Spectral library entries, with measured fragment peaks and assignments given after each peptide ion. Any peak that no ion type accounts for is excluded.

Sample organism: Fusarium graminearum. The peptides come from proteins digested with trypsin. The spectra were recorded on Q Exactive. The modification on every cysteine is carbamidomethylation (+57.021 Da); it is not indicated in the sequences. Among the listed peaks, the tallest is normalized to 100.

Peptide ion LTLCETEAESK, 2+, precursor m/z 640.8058
<pre>
102.056 6 E immonium
129.103 22 y1-H2O+
130.087 8 y1-NH3+
133.043 21 C(cam) immonium
147.113 13 y1+
187.145 99 a2+
197.129 45 b2-H2O+
201.089 5 int(EA)
213.088 4 int(ET-H2O)
215.140 63 b2+
216.135 5 y2-H2O+
231.099 5 int(ET)
234.145 39 y2+
235.146 6 y2+ iso1
246.128 9 int(LC-CO)
262.085 5 int(CE-CO)
274.123 19 int(LC)
290.081 16 int(CE)
302.135 5 int(TEA)
310.213 25 b3-H2O+
345.179 12 y3-H2O+
363.188 15 y3+
373.116 5 int(CET-H2O)
391.128 7 int(CET)
403.166 5 int(LCE)
431.177 6 int(ETEA)
434.226 31 y4+
468.196 8 y8-H2O++
477.199 20 y8++
504.213 5 int(TLCE)
520.173 6 int(CETE)
533.743 6 y9++
563.270 18 y5+
632.300 4 precursor-NH3++
646.307 3 y6-H2O+
664.317 49 y6+
775.349 16 y7-H2O+
793.359 59 y7+
935.372 7 y8-H2O+
936.368 8 y8-NH3+
953.390 100 y8+
1048.468 5 y9-H2O+
1066.475 53 y9+
1149.509 5 y10-H2O+
1150.499 3 y10-NH3+
1167.520 24 y10+
</pre>
ID confidence: high

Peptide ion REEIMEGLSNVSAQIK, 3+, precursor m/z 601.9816
<pre>
129.103 16 y1-H2O+
130.086 9 y1-NH3+
143.118 9 int(GL-CO)
147.113 13 y1+
159.077 5 int(SA)
171.114 3 int(GL)
173.129 7 int(LS-CO)
183.113 4 int(LS-H2O)
186.124 5 int(NV-CO)
187.072 3 int(EG)
200.104 3 int(AQ)
201.124 6 int(LS)
202.083 13 int(SN)
214.117 3 int(NV)
215.140 5 int(EI-CO)
242.151 13 int(QI)
243.136 3 int(EI)
260.198 11 y2+
287.136 15 int(SAQ)
371.228 6 y3-NH3+
387.195 4 a3+
388.258 6 y3+
415.195 12 b3+
423.195 4 b7++
459.293 14 y4+
500.287 5 a4+
528.277 42 b4+
546.326 55 y5+
630.311 6 y12-NH3++
645.397 23 y6+
659.321 40 b5+
759.436 17 y7+
788.362 23 b6+
817.387 11 a7+
829.454 6 y8-NH3+
845.383 100 b7+
930.473 24 a8+
958.472 18 b8+
999.554 4 y10-NH3+
1027.490 10 b9-H2O+
1045.504 7 b9+
1159.536 11 b10+
</pre>
ID confidence: high

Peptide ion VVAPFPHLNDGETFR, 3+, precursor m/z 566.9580
<pre>
120.081 15 F immonium
141.103 9 int(AP-CO)
143.118 2 int(VA-CO)
158.092 1 y1-NH3+
169.098 13 int(AP)
171.113 2 int(VA)
171.150 78 a2+
175.120 8 y1+
199.145 52 b2+
207.125 8 int(PH-CO)
217.134 19 int(PF-CO)
223.156 3 int(HL-CO)
230.077 1 int(ND)
235.120 37 int(PH)
245.129 11 int(PF)
251.150 5 int(HL)
268.166 2 int(VAP)
270.182 4 b3+
305.161 2 y2-NH3+
316.166 3 int(APF)
322.189 2 y2+
348.203 4 int(PHL)
365.194 1 int(HLN)
382.188 2 int(FPH)
406.209 1 y3-NH3+
413.219 3 int(APFP)
423.238 7 y3+
462.245 3 int(PHLN)
477.235 8 y12+++
479.240 4 int(PFPH)
480.221 2 int(HLND)
495.277 2 int(FPHL)
535.755 2 y9-H2O++
536.246 2 y9-NH3++
544.761 55 y9++
577.272 5 int(PHLND)
584.280 5 y10-H2O++
584.777 9 y10-NH3++
592.326 2 int(PFPHL)
593.288 100 y10++
609.301 33 y5+
666.821 10 y11++
715.349 16 y12++
724.325 12 y6+
741.863 3 y13-H2O++
750.868 23 y13++
800.403 2 y14++
820.363 1 y7-H2O+
821.350 4 y7-NH3+
838.372 41 y7+
934.424 2 y8-NH3+
951.456 51 y8+
1088.519 17 y9+
1168.547 2 y10-NH3+
1185.569 44 y10+
1332.638 9 y11+
</pre>
ID confidence: high

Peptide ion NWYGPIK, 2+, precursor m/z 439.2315
<pre>
70.066 78 P immonium
84.082 33 K-NH3 immonium
86.097 39 L/I immonium
87.056 34 a1+
127.087 11 int(GP-CO)
129.103 41 y1-H2O+
130.087 45 y1-NH3+
136.076 18 Y immonium
147.113 74 y1+
155.082 25 int(GP)
159.092 64 W immonium
183.150 38 int(PI-CO)
211.145 9 int(PI)
221.092 3 int(YG)
260.198 10 y2+
268.165 12 int(GPI)
273.135 100 a2+
283.120 7 b2-H2O+
284.103 19 b2-NH3+
289.172 2 y5++
301.131 11 b2+
318.145 12 int(YGP)
339.238 2 y3-H2O+
357.250 36 y3+
373.698 18 y6-NH3++
396.261 3 y4-H2O+
414.272 88 y4+
430.718 3 precursor-NH3++
431.232 4 int(YGPI)
447.167 3 b3-NH3+
464.195 5 b3+
504.190 5 b4-NH3+
577.336 99 y5+
763.415 3 y6+
</pre>
ID confidence: high

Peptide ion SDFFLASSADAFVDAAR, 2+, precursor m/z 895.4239
<pre>
158.093 3 y1-NH3+
159.077 2 int(AS)
175.120 10 y1+
185.129 2 int(LA)
187.072 2 int(AD)
203.067 7 b2+
233.166 6 int(FL-CO)
235.106 2 int(DF-CO)
256.094 2 int(SAD-H2O)
261.160 6 int(FL)
263.103 3 int(DF)
267.150 12 int(FF-CO)
274.105 3 int(SAD)
295.145 13 int(FF)
317.194 28 y3+
322.143 2 a3+
332.124 4 b3-H2O+
350.135 54 b3+
408.229 7 int(FFL)
410.173 4 int(DFF)
415.197 2 y4-NH3+
432.222 10 y4+
469.212 12 a4+
479.193 3 b4-H2O+
497.205 14 b4+
531.291 6 y5+
582.293 7 a5+
592.275 3 b5-H2O+
610.290 6 b5+
663.318 3 b6-H2O+
678.362 10 y6+
749.395 38 y7+
864.425 24 y8+
935.459 22 y9+
1022.493 39 y10+
1091.513 5 y11-H2O+
1109.524 80 y11+
1162.549 8 y12-H2O+
1180.563 100 y12+
1293.643 31 y13+
1440.723 8 y14+
</pre>
ID confidence: high